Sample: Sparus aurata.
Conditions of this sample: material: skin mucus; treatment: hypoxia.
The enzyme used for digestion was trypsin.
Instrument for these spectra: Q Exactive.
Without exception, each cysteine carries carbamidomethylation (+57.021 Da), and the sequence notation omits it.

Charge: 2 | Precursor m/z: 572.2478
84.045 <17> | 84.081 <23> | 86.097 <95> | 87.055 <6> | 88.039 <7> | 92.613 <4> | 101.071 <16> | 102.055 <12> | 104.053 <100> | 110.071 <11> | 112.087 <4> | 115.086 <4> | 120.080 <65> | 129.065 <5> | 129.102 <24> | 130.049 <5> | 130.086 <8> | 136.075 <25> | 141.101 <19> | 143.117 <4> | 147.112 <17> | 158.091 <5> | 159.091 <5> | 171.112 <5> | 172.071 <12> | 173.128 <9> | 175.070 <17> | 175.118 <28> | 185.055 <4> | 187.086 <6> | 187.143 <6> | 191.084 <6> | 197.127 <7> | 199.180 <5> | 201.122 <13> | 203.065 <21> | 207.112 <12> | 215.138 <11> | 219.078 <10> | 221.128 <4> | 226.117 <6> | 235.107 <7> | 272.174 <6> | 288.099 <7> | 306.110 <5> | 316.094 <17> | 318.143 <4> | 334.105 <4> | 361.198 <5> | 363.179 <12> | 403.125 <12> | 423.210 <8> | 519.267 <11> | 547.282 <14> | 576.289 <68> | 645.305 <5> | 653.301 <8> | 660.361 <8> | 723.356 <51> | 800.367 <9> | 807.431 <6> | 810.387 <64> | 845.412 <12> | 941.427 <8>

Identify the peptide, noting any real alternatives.
1) DSMSFGGVGMR	0.99

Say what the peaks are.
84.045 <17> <unassigned> | 84.081 <23> <unassigned> | 86.097 <95> <unassigned> | 87.055 <6> <unassigned> | 88.039 <7> <a1> | 92.613 <4> <unassigned> | 101.071 <16> <unassigned> | 102.055 <12> <unassigned> | 104.053 <100> <immonium M> | 110.071 <11> <unassigned> | 112.087 <4> <immonium R-NH3> | 115.086 <4> <unassigned> | 120.080 <65> <immonium F> | 129.065 <5> <unassigned> | 129.102 <24> <unassigned> | 130.049 <5> <unassigned> | 130.086 <8> <unassigned> | 136.075 <25> <unassigned> | 141.101 <19> <unassigned> | 143.117 <4> <unassigned> | 147.112 <17> <unassigned> | 158.091 <5> <y1-NH3> | 159.091 <5> <unassigned> | 171.112 <5> <unassigned> | 172.071 <12> <unassigned> | 173.128 <9> <unassigned> | 175.070 <17> <a2> | 175.118 <28> <y1> | 185.055 <4> <b2-H2O> | 187.086 <6> <unassigned> | 187.143 <6> <unassigned> | 191.084 <6> <internal SM-CO> | 197.127 <7> <unassigned> | 199.180 <5> <unassigned> | 201.122 <13> <unassigned> | 203.065 <21> <b2> | 207.112 <12> <internal SF-CO> | 215.138 <11> <unassigned> | 219.078 <10> <internal SM> | 221.128 <4> <unassigned> | 226.117 <6> <unassigned> | 235.107 <7> <internal SF> | 272.174 <6> <unassigned> | 288.099 <7> <unassigned> | 306.110 <5> <a3> | 316.094 <17> <b3-H2O> | 318.143 <4> <unassigned> | 334.105 <4> <b3> | 361.198 <5> <unassigned> | 363.179 <12> <y3> | 403.125 <12> <b4-H2O> | 423.210 <8> <unassigned> | 519.267 <11> <y5> | 547.282 <14> <unassigned> | 576.289 <68> <y6> | 645.305 <5> <unassigned> | 653.301 <8> <unassigned> | 660.361 <8> <unassigned> | 723.356 <51> <y7> | 800.367 <9> <unassigned> | 807.431 <6> <unassigned> | 810.387 <64> <y8> | 845.412 <12> <unassigned> | 941.427 <8> <y9>